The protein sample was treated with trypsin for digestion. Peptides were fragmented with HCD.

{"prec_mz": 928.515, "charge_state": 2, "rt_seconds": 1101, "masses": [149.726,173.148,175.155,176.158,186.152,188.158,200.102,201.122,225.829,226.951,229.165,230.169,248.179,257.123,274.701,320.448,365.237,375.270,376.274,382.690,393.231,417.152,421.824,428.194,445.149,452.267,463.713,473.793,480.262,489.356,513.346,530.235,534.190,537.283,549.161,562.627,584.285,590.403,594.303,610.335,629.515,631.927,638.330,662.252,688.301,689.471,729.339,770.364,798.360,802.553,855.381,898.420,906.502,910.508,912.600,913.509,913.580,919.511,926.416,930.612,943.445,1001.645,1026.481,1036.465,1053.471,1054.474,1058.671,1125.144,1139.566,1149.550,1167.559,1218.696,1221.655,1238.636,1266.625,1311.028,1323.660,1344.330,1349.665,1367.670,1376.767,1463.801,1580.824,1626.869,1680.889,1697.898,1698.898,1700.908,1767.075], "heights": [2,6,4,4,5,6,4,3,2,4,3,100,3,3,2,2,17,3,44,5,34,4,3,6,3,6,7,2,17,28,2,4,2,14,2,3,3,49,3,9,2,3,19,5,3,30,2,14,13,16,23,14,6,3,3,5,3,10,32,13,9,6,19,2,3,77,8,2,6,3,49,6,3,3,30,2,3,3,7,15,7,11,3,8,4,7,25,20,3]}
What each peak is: tag ion at 230.169; b8+ at 1054.474; y3+ at 590.403; b9+ at 1167.559; y1+ at 376.274; b1+ at 393.231; b7+ at 926.416; b10+ at 1266.625; y4+ at 689.471; y2+ at 489.356; b6+ at 855.381; b4+ at 638.330; a8+ at 1026.481; b2+ at 480.262; a1+ at 365.237; y5+ at 802.553; b11+ at 1367.670; a7+ at 898.420; a5+ at 770.364; b3+ at 537.283; y6+ at 930.612; b5+ at 798.360; y12+ at 1463.801; prec-H2O++ at 919.511; a4+ at 610.335; y8+ at 1058.671; b11-H2O+ at 1349.665; y11+ at 1376.767; a9+ at 1139.566; y9+ at 1218.696; a2+ at 452.267; y7+ at 1001.645; int(C[Carbamidomethyl]GAQ) at 417.152; int(AQ) at 200.102; y6-H2O+ at 912.600; int(GAQ) at 257.123; int(VT) at 201.122; y6-NH3+ at 913.580; a10+ at 1238.636; b9-H2O+ at 1149.550; b8-H2O+ at 1036.465
Candidates, best first:
#1 [TMT6plex]-YSGTC[Carbamidomethyl]GAQLVTLK[TMT6plex], probability 0.99
Chemical formula: C76[13C]8H140N18[15N]2O24S | Theoretical neutral mass: 1855.0279 Da | Explained intensity: 78% | Backbone bonds with an ion: 12 of 12 | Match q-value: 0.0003 | Residues whose order the peaks leave open: none